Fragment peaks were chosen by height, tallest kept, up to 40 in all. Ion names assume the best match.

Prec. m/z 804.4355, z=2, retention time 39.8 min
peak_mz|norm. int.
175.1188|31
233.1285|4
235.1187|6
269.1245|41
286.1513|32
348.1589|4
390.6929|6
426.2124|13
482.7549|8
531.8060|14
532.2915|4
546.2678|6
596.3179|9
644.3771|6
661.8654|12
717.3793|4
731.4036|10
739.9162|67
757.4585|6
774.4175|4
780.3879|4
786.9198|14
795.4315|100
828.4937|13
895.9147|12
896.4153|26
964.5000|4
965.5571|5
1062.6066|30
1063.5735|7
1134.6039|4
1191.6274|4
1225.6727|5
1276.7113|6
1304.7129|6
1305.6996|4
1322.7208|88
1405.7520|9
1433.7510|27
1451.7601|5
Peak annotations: {"y(1)": 175.12, "y(6)": 644.38, "y(7)": 757.46, "y(8)": 828.49, "y(9)": 965.56, "y(10)": 1062.61, "y(10)(2+)": 531.81, "y(11)": 1225.67, "y(12)": 1322.72, "y(12)(2+)": 661.87, "y(13)(2+)": 739.92, "b(2)": 286.15, "b(4)": 546.27, "b(7)(2+)": 426.21, "b(8)": 964.50, "b(8)(2+)": 482.75, "b(9)": 1063.57, "b(9)(2+)": 532.29, "b(10)": 1134.60, "b(11)": 1191.63, "b(11)(2+)": 596.32, "b(12)": 1304.71, "b(13)": 1433.75, "b(13)(2+)": 717.38, "y(12)-17": 1305.70, "y(13)-17(2+)": 731.40, "b(2)-17": 269.12, "a(12)": 1276.71, "a(13)": 1405.75, "precursor-18(2+)": 795.43, "int. PH": 235.12}
First choice: ERPYPHAIVAGIER
Confidence in the match: 99%
Elemental formula: C72H114N22O20 | Calculated mass: 1606.8580 Da | Precursor mass error: -0.9 ppm | Intensity explained: 88%

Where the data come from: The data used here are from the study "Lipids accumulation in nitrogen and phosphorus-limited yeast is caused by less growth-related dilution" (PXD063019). Organisms in this study: Yarrowia lipolytica and Rhodotorula toruloides. The proteins had been digested by trypsin. Fragmentation was done with HCD.